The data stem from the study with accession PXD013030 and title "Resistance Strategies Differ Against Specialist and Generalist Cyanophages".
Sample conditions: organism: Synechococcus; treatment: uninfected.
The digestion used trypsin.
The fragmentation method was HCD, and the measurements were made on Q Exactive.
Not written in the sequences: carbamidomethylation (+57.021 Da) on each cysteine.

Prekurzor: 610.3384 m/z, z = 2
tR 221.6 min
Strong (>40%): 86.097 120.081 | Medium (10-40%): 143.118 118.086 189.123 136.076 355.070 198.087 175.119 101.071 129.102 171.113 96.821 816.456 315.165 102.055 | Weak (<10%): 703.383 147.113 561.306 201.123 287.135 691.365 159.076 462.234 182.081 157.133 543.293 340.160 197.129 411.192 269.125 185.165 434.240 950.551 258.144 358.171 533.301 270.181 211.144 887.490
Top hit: SGLGFVLAAAGSAV
How sure: confident
Runners-up: none close
Elemental formula: C55H90N14O17
Intensity explained: 53%
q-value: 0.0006
Measured neutral mass: 1218.662 Da
Specificity: one end was not made by the enzyme
Interpreted peaks: 118.086 -> y1 +V, 189.123 -> y2 +A, 258.144 -> b3 +SGL, 315.165 -> b4 +G, 462.234 -> b5 +F, 561.306 -> b6 +V, 816.456 -> b9 +LAA, 887.490 -> b10 +A, 171.113 -> y2-H2O, 543.293 -> b6-H2O, 434.240 -> a5, 159.076 -> SA internal, 287.135 -> AAGS internal, 86.097 -> Imm-L/I, 120.081 -> Imm-F